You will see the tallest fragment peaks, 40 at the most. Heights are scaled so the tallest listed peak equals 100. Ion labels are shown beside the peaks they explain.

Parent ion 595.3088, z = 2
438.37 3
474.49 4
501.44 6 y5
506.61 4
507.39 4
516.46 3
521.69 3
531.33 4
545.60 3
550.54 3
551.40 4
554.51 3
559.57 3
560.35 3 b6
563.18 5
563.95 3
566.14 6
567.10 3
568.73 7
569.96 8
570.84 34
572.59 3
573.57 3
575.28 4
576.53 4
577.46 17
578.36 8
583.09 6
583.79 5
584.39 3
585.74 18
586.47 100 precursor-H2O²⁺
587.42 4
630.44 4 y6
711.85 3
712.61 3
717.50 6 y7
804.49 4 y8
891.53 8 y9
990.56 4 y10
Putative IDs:
1) QAVSSSEGGVLR (very likely)
Modified residues: none; Monoisotopic mass: 1188.6099 Da; Error: -5.7 ppm; Explained intensity: 42%; Bonds covered: 6 of 11; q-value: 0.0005; Observed mass: 1188.603 Da; Residues the ladder does not order: Q1-A2, G8-R12

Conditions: In terms of species, the sample is from Magallana gigas. Experimental condition: material: gill mitochondria; extract: phosphoprotein-enriched mitochondrial proteins. Protease: trypsin. MS2 resolution: low (0.5 m/z tolerance).